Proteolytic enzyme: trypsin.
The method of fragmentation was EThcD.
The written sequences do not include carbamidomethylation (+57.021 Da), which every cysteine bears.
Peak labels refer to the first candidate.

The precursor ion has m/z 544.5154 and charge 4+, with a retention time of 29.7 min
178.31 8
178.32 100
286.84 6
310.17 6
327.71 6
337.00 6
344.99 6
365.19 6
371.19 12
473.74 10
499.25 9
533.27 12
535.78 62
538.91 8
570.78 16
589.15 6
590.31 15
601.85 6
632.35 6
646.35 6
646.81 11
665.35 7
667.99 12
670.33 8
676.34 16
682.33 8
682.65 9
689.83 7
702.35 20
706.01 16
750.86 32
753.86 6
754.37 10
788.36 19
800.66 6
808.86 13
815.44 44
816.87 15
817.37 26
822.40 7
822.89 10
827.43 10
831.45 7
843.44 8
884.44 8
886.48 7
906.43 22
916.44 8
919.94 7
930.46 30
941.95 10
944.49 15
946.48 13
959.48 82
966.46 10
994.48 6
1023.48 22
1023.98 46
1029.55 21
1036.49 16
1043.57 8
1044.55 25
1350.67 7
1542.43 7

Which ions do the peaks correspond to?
[(310.17, "y2"), (365.19, "z3"), (533.27, "c4"), (570.78, "z11++"), (646.81, "c11++"), (670.33, "c5"), (676.34, "z6"), (682.33, "c12++"), (689.83, "z13++"), (750.86, "c13++"), (753.86, "z14++"), (754.37, "z14++ isotope"), (822.40, "z15++"), (822.89, "z15++ isotope"), (884.44, "z8"), (906.43, "c16++"), (941.95, "c17++"), (1023.48, "c18++"), (1023.98, "c18++ isotope"), (1036.49, "c8")]

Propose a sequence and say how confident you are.
* IDTWHQTHAGQAHDPVAYK, 0.99
Likely also present: AADLQSQLDK [z=2] - b4 371.19, b5 499.25, y5 590.31, b8 827.43, y7 831.45, y8 946.48